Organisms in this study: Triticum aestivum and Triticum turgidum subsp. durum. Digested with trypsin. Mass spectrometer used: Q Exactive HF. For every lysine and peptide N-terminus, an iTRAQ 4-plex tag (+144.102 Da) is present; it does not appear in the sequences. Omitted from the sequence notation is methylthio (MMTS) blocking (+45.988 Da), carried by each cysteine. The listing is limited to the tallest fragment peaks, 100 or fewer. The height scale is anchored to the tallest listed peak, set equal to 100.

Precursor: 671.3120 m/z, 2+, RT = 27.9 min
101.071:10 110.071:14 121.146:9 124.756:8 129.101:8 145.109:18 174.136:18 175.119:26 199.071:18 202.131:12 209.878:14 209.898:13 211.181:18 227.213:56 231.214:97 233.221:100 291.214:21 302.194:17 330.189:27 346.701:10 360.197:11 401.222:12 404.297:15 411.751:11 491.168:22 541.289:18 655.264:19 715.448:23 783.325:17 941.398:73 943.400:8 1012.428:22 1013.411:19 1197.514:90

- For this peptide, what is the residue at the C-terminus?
  Arginine [R].

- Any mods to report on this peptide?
  No, none.

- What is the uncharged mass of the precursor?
  It is 1340.609 Da, since (m/z − 1.00728) × 2 gives that value.

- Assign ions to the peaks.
  175.119: y1 +R
655.264: y5
783.325: y7 +GA
941.398: y9 +GT
1012.428: y10 +A
202.131: b1 +G
330.189: b2 +Q
401.222: b3 +A
491.168: y4-17
541.289: b5-18
174.136: a1
302.194: a2
101.071: Q immonium
145.109: tag ion

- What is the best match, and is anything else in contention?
  1. GQAGTGAFPSCR (0.99)

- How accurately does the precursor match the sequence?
  The computed m/z is 671.3116; the error is therefore +0.5 ppm.

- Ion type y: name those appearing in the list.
  y1, y5, y7, y9 and y10.